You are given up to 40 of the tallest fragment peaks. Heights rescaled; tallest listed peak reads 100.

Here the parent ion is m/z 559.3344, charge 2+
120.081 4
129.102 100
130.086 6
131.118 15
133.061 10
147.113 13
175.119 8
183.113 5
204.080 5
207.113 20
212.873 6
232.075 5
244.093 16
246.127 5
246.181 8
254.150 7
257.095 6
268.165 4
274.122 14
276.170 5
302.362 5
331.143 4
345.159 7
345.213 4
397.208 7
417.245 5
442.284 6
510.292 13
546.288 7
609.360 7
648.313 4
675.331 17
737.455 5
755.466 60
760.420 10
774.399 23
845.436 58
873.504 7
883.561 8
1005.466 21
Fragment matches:
- y1 +K, 147.113
- y2 +V, 246.181
- y7, 755.466
- y8 +K, 883.561
- y8^2+, 442.284
- y1-H2O, 129.102
- y1-NH3, 130.086
- y7-H2O, 737.455
- a2, 207.113
- internal-PAV, 268.165
- internal-PAVE, 397.208
- internal-PAVEL, 510.292
- internal-PAVELV, 609.360
- Imm-F, 120.081
Putative peptide: SFKPAVELVK
Est. probability: 0.90
Elemental formula: C53H88N12O14
Calculated monoisotopic mass: 1116.6543 Da
Precursor mass error: -0.0 ppm
Backbone bonds with an ion: 4 of 9
Neutral mass: 1116.654 Da
Order taken from the database: S1-F2, P4-L8
Probably co-isolated: IC(cam)AVEELER (2+, m/z 559.78): y1 175.119, b2 274.122, b3 345.159, y3 417.245, y4 546.288, y5 675.331, y6 774.399, y7 845.436, y8 1005.466

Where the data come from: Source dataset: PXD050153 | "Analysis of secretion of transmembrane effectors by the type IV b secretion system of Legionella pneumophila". The sample analysed here came from Legionella pneumophila. Sucrose gradient membrane fractionation into 12 fractions, optional 8 M urea extraction, SDS-PAGE, in-gel trypsin/chymotrypsin digestion; Easy-nLC 1200 reversed phase 57 or 87 min gradient, Q Exactive HF data-dependent HCD. Cleaved with trypsin. The method of fragmentation was HCD.